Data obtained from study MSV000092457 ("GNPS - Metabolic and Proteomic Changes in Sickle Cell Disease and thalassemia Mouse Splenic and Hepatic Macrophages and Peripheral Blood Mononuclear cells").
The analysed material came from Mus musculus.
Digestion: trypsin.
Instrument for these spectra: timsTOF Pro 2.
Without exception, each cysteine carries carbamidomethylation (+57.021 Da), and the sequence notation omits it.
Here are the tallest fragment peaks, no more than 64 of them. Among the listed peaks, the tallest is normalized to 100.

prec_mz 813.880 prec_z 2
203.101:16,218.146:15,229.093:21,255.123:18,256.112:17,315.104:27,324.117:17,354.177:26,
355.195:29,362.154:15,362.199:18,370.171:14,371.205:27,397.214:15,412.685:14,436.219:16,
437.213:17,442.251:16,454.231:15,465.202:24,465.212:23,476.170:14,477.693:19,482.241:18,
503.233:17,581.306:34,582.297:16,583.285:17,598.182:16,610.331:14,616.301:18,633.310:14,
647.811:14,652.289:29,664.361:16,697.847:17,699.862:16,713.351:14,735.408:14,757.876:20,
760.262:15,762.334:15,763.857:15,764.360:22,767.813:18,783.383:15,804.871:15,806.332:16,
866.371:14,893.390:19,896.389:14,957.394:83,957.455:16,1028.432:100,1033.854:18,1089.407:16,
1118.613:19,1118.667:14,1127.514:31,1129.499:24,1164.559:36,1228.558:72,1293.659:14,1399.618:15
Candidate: ANGGVTVADM(+15.99)DYIER
Match probability: 0.90
PTMs: oxidation on M10
Elemental formula: C67H107N19O26S
Calculated mass: 1625.7355 Da
Matched intensity: 31%
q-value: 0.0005
Measured neutral mass: 1625.745 Da
Fragment annotation: 957.394 y7 | 1028.432 y8 | 1127.514 y9 | 1228.558 y10 | 1164.559 y10-CH4SO | 482.241 b6-H2O | 581.306 b7-H2O | 582.297 b7-NH3 | 804.871 parent-H2O 2+ | 229.093 int NGG